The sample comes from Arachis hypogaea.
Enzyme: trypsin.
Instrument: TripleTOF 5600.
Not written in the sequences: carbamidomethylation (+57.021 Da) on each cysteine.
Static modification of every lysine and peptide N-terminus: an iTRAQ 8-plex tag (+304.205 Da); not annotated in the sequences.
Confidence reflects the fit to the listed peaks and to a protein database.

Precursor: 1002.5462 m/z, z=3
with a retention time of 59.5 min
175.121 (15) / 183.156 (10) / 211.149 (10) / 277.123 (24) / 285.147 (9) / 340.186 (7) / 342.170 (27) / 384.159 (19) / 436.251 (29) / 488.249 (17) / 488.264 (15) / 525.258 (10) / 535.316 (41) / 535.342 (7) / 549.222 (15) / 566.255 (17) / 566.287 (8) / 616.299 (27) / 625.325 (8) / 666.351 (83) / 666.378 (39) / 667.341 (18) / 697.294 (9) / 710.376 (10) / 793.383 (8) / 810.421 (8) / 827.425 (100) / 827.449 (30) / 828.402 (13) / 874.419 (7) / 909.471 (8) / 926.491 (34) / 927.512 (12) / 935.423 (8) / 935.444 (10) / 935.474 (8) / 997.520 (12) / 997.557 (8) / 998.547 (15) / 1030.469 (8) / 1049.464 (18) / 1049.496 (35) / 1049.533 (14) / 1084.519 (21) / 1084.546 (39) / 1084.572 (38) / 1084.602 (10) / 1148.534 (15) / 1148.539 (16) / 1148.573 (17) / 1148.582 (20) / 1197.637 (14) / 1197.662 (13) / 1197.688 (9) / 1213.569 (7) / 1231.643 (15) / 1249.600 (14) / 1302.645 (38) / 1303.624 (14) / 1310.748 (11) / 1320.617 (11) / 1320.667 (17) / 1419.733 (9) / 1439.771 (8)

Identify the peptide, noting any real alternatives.
MVMPGDNVTAVFELISAVPLEQGQR
ID confidence: very strong

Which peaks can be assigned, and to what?
y7	827.425
b3	666.351
b2	535.316
b10-H2O	1302.645
y10	1084.572
b7	1049.496
y8	926.491
b1	436.251
b8	1148.573
b10	1320.667
y4	488.264
y1	175.121
b10-NH3	1303.624
b9	1249.600
y11	1197.662
y12	1310.748
b11	1419.733
y13	1439.771
b6	935.474
y7-NH3	810.421
y9	997.557
y8-NH3	909.471
int(PLE)	340.186

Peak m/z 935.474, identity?
m/z 935.474 is b6: the first 6 residues (MVMPGD), charge 1+.

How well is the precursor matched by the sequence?
With a calculated m/z of 1002.5296, the error comes to +16.6 ppm.

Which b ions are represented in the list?
b1, b2, b3, b6, b7, b8, b9, b10 and b11.